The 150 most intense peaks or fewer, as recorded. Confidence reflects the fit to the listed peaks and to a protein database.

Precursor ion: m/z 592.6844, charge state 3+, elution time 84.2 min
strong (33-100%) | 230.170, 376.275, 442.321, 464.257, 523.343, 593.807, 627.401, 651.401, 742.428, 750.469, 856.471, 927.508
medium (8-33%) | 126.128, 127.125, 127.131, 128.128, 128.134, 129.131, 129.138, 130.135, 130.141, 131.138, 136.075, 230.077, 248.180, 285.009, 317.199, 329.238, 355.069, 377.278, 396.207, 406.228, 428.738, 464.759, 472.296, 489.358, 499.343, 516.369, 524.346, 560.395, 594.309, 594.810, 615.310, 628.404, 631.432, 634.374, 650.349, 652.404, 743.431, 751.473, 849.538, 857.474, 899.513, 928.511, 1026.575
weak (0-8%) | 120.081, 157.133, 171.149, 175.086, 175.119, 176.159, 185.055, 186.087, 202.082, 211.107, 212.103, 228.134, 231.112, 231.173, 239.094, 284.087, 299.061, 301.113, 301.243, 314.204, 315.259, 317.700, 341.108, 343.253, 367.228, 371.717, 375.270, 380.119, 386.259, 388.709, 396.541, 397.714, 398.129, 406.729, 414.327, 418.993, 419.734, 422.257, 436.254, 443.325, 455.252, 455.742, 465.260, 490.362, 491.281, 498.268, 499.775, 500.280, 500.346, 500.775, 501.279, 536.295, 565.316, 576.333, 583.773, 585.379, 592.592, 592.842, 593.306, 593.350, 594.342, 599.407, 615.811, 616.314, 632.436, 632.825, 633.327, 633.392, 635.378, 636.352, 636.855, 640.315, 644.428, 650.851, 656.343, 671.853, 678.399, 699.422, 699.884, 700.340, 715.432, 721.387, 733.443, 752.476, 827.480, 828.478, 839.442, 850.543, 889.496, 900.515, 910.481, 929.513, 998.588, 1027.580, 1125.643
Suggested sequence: (+229.16)-VLGQDNAVVQFK(+229.16) (prob. 99%)
Modified residues: a TMT 6/10/11-plex tag on the N-terminus and a TMT 6/10/11-plex tag on K12
Chemical formula: C75[13C]8H136N18[15N]2O22
Mass error: -1.9 ppm
Bonds covered: 11 of 11
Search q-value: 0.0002
Protein: Small ubiquitin-related modifier (Sumo, O97102)
Position in protein: 17-28
Protein's organism: Drosophila melanogaster
Observed mass: 1775.031 Da
Peak labels: imm(F) 120.081; tag reporter 126.128; tag reporter 127.125; tag reporter 127.131; tag reporter 128.128; tag reporter 128.134; tag reporter 129.131; tag reporter 129.138; tag reporter 130.135; tag reporter 130.141; tag reporter 131.138; internal GQ 186.087; internal DN-CO 202.082; internal VQ 228.134; internal DN 230.077; cleaved tag 230.170; cleaved tag 13C 231.173; internal GQD 301.113; a1 301.243; b1 329.238; y4-NH3^2 367.228; y1 376.275; y1 13C 377.278; a2 414.327; b2 442.321; b2 13C 443.325; b3 499.343; b3 13C 500.346; y2 523.343; y2 13C 524.346; a4 599.407; b4 627.401; b4 13C 628.404; y3-H2O 633.392; y3-NH3 634.374; y3-NH3 13C 635.378; y3 651.401; y3 13C 652.404; y4-NH3 733.443; b5 742.428; b5 13C 743.431; y4 750.469; y4 13C 751.473; y4 13C2 752.476; a6 828.478; b6-NH3 839.442; y5 849.538; y5 13C 850.543; b6 856.471; b6 13C 857.474; a7 899.513; a7 13C 900.515; b7-NH3 910.481; b7 927.508; b7 13C 928.511; b7 13C2 929.513; b8 1026.575; b8 13C 1027.580; b9 1125.643

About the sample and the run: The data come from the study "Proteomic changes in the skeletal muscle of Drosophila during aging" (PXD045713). This one is from Drosophila melanogaster. The sample: run type: fraction series; strain: w1118; material: thorax (skeletal muscle), male; mixed conditions: age 1 week and 8 weeks; fraction: 1. Proteins were digested with trypsin. These are HCD spectra acquired on Orbitrap Fusion.